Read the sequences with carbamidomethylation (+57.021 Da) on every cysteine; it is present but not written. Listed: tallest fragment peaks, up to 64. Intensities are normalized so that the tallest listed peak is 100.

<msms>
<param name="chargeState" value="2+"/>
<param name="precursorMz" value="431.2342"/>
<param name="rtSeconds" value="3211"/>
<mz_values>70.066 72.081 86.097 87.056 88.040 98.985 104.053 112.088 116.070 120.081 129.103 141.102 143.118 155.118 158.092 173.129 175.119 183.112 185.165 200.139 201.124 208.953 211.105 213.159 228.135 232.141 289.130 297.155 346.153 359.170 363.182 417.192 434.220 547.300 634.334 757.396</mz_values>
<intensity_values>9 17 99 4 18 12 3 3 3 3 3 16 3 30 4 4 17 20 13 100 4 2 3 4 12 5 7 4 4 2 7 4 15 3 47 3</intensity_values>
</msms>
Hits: {"NISIAGMR": "50%", "NISLAGMR": "50%"}
Leucine and isoleucine cannot be told apart here.
Measured neutral mass: 860.454 Da
Fragment ions, taking the likeliest candidate:
ion	m/z
Imm-L/I	86.097
a1	87.056
Imm-M	104.053
Imm-R-NH3	112.088
y1-NH3	158.092
int. IS-CO	173.129
y1	175.119
int. IS-H2O	183.112
a2	200.139
int. IS	201.124
b2-NH3	211.105
b2	228.135
y2-NH3	289.130
b3-H2O	297.155
y3-NH3	346.153
y3	363.182
y4-NH3	417.192
y4	434.220
y5	547.300
y6	634.334

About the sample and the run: Organism of origin: Microbacterium sp. LEw-1055. Sample details: strain: Viu22. Digestion enzyme: trypsin. The mass spectrometer used for acquisition was Q Exactive HF.